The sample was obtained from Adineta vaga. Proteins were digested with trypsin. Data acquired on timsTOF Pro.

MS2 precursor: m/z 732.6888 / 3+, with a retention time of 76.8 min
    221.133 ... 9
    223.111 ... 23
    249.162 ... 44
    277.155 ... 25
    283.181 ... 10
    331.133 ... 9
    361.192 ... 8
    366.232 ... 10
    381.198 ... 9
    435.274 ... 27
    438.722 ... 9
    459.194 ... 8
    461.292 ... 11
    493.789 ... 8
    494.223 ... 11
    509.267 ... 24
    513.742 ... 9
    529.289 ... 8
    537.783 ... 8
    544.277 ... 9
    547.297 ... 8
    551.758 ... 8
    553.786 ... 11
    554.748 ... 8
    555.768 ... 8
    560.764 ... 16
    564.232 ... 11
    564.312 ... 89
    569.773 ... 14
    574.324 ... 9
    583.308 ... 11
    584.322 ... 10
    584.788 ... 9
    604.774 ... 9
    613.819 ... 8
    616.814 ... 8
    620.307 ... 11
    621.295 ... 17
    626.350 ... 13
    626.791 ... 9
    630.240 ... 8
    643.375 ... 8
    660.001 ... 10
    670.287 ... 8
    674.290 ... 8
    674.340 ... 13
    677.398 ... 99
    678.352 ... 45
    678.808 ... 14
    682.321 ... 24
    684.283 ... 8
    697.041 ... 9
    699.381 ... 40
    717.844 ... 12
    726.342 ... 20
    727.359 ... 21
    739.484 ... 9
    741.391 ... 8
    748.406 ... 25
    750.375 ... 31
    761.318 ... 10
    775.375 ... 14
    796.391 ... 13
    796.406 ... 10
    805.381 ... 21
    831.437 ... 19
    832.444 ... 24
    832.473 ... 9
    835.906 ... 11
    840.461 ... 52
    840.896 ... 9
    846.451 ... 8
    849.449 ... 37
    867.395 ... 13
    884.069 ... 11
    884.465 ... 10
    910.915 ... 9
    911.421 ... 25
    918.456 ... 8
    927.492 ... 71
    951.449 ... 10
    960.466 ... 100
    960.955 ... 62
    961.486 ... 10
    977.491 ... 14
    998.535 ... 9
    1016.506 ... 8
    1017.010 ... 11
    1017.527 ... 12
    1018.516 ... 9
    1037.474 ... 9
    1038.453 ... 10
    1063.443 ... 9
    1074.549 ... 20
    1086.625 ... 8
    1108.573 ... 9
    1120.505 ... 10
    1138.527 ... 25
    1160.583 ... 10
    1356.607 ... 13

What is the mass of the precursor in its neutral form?
2195.045 Da, which is the difference m/z − 1.00728 multiplied by 3.

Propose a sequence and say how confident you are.
YLVDDKSESTMSYIEFLR, 99%

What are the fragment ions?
{"249.16": "a2", "277.16": "b2", "435.27": "y3", "547.30": "y4-17", "560.76": "b10-18(2+)", "564.31": "y4", "569.77": "b10(2+)", "670.29": "b12-17(2+)", "677.40": "y5", "678.81": "b12(2+)", "840.46": "y6", "910.92": "y15(2+)", "927.49": "y7", "951.45": "y16-18(2+)", "960.47": "y16(2+)", "1017.01": "y17(2+)", "1037.47": "b9", "1120.51": "b10-18", "1138.53": "b10", "1356.61": "b12"}

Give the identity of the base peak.
What appears at m/z 960.466 is y16(2+), namely the last 16 residues (VDDKSESTMSYIEFLR), charge 2+.

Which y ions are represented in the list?
y3, y4, y5, y6, y7, y15, y16 and y17.

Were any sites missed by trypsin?
1: after K6.